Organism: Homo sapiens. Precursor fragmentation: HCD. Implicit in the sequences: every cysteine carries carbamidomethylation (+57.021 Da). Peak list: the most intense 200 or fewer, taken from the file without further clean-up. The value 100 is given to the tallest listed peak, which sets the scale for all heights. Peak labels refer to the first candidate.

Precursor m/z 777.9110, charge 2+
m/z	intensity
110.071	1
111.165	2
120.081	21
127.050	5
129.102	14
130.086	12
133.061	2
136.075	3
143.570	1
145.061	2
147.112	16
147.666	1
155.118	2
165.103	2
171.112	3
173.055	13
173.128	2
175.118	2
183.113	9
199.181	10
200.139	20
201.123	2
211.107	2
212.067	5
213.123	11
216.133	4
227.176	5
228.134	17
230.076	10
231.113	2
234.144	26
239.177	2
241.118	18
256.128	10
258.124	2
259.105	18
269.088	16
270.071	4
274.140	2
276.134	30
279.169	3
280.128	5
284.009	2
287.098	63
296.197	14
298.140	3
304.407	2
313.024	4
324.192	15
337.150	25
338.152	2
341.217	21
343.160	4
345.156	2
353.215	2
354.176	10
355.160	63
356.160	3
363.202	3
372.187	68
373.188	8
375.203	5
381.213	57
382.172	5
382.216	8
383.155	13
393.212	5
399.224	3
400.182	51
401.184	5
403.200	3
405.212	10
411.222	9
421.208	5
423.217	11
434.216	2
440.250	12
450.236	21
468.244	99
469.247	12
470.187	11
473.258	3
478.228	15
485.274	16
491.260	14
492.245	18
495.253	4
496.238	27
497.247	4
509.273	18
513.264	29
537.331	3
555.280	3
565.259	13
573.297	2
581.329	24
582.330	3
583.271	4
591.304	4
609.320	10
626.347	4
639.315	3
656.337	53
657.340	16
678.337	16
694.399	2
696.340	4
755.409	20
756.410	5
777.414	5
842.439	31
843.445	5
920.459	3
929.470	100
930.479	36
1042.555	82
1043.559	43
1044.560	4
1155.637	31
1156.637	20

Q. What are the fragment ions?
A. 147.112 y1 +K; 234.144 y2 +S; 381.213 y3 +F; 509.273 y4 +Q; 656.337 y5 +F; 755.409 y6 +V; 842.439 y7 +S; 929.470 y8 +S; 1042.555 y9 +L; 1155.637 y10 +L; 173.055 b2 +GD; 287.098 b3 +N; 400.182 b4 +L; 513.264 b5 +L; 626.347 b6 +L; 129.102 y1-H2O; 130.086 y1-NH3; 216.133 y2-H2O; 363.202 y3-H2O; 491.260 y4-H2O; 492.245 y4-NH3; 639.315 y5-NH3; 269.088 b3-H2O; 270.071 b3-NH3; 382.172 b4-H2O; 383.155 b4-NH3; 495.253 b5-H2O; 496.238 b5-NH3; 609.320 b6-NH3; 145.061 a2; 259.105 a3; 372.187 a4; 485.274 a5; 173.128 internal LS-CO; 183.113 internal LS-H2O; 199.181 internal LL-CO; 200.139 internal NL-CO; 201.123 internal LS; 227.176 internal LL; 228.134 internal NL; 230.076 internal DN; 256.128 internal SSV-H2O; 274.140 internal SSV; 276.134 internal FQ; 341.217 internal NLL; 343.160 internal DNL; 375.203 internal VFQ; 421.208 internal SSVF; 120.081 immonium F; 373.188 a4+i; 382.216 y3+i; 401.184 b4+i; 657.340 y5+i; 756.410 y6+i; 843.445 y7+i; 930.479 y8+i; 1043.559 y9+i; 1044.560 y9+2i; 1156.637 y10+i

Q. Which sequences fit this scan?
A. GDNLLLSSVFQFSK (prob. 0.99)